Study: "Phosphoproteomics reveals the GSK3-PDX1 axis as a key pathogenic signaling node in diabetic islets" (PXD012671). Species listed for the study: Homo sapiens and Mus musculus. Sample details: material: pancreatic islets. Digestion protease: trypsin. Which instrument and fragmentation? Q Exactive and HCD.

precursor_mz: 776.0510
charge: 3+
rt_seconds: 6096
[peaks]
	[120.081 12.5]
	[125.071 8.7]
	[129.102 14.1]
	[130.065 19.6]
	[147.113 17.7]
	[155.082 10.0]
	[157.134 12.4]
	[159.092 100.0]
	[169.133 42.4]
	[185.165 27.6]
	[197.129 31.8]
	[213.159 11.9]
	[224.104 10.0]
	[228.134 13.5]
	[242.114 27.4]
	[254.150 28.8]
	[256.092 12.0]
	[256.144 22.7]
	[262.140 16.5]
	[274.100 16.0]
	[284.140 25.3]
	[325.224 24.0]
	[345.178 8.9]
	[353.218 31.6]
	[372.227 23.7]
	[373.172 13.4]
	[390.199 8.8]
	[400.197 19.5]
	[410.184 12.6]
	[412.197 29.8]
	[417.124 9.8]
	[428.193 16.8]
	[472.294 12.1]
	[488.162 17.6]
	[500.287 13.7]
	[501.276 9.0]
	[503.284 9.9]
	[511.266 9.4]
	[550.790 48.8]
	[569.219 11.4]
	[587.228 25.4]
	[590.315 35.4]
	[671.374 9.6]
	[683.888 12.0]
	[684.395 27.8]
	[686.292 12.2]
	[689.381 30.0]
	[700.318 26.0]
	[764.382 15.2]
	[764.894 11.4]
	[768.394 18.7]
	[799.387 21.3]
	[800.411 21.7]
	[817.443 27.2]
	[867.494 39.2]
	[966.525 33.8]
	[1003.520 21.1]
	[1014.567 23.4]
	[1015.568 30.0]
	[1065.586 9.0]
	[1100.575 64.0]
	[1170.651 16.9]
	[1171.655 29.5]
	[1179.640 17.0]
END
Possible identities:
1. IVN(deam)GEDAVPGSWPWQVSLQDK (very likely, 90%)
PTMs: deamidation on N3
Molecular formula: C105H156N26O34
Explained intensity: 48%
Stretches of unproven order: I1-V2, N3-A7, P9-W12
Assignments: 159.092 -> immonium W, 1100.575 -> y9, 550.790 -> y9 2+, 590.315 -> y5, 689.381 -> y6, 412.197 -> PWQ internal, 254.150 -> VPG internal, 185.165 -> a2, 242.114 -> PGS internal, 817.443 -> y7, 700.318 -> b7, 800.411 -> y7-NH3, 799.387 -> b8, 1003.520 -> y8, 147.113 -> y1, 428.193 -> PGSW internal, 262.140 -> y2, 764.382 -> y13 2+, 129.102 -> y1-H2O, 373.172 -> y3-NH3, 213.159 -> b2, 224.104 -> PGS-H2O internal, 503.284 -> y4, 417.124 -> N(deam)GED internal, 671.374 -> y6-H2O, 511.266 -> PWQV internal, 390.199 -> y3